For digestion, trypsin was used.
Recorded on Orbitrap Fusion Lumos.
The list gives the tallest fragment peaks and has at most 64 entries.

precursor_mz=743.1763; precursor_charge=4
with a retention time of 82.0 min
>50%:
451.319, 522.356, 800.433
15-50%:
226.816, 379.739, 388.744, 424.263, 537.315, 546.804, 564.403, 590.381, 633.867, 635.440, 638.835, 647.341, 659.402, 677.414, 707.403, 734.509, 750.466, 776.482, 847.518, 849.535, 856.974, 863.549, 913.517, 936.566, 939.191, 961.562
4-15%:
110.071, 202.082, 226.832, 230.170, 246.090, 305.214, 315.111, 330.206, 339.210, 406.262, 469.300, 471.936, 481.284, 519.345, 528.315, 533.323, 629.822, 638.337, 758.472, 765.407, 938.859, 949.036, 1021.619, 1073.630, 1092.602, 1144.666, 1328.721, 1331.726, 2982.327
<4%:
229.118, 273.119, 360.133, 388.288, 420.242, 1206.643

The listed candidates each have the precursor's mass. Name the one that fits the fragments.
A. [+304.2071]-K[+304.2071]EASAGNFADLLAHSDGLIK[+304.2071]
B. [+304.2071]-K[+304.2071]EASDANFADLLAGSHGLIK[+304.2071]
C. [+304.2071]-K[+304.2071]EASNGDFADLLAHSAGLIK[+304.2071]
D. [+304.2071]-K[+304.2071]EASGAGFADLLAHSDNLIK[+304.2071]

[+304.2071]-K[+304.2071]EASAGNFADLLAHSDGLIK[+304.2071] (A).

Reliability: very high
Labelled peaks: 110.071 = imm. H, 305.214 = intact tag, 451.319 = y1, 469.300 = b3²⁺, 528.315 = y7-H2O²⁺, 537.315 = y7²⁺, 564.403 = y2, 633.867 = b7²⁺, 707.403 = b8²⁺, 734.509 = y4, 800.433 = b10²⁺, 849.535 = y5, 856.974 = b11²⁺, 913.517 = b12²⁺, 936.566 = y6, 949.036 = b13²⁺, 1073.630 = y7, 1144.666 = y8
Further peaks fit a co-eluting peptide: [+304.2071]-TLASVANMNSALDIAK[+304.2071], charge 3, m/z 743.09; its peaks: 519.345 = b2, 522.356 = y2, 590.381 = b3, 635.440 = y3, 677.414 = b4, 750.466 = y4, 776.482 = b5, 847.518 = b6, 863.549 = y5, 961.562 = b7, 1021.619 = y7, 1092.602 = b8, 1206.643 = b9